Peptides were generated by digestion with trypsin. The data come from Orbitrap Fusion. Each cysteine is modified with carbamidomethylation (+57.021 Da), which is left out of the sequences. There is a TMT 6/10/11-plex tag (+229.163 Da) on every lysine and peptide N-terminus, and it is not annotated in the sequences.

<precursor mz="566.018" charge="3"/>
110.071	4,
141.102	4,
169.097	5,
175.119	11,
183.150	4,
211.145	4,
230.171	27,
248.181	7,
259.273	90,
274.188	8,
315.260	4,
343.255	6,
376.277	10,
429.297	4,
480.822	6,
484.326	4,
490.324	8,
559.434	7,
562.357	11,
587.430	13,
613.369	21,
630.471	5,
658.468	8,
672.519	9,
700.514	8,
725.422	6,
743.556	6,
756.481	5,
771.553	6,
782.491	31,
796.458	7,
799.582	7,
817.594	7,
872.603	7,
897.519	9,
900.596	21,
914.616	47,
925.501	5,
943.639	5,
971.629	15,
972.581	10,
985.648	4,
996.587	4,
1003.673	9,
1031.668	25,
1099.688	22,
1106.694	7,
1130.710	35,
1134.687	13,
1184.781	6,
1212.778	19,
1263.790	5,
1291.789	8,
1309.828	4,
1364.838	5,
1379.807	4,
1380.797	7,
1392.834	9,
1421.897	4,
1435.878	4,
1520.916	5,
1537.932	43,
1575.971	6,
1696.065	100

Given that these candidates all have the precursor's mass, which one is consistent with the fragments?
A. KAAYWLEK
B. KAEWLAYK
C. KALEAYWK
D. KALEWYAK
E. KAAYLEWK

Select C (KALEAYWK). How many b and y ions does each candidate match? 3 for A, 3 for B, 11 for C, 7 for D and 5 for E.

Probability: 99%
Peak annotations: tag ion (230.17), y1 (376.28), a1 (559.43), y2 (562.36), b1 (587.43), a2 (630.47), b2 (658.47), y3 (725.42), a3 (743.56), b3 (771.55), y4 (796.46), a4 (872.60), b4 (900.60), y5 (925.50), a5 (943.64), b5 (971.63), a6 (1106.69), b6 (1134.69)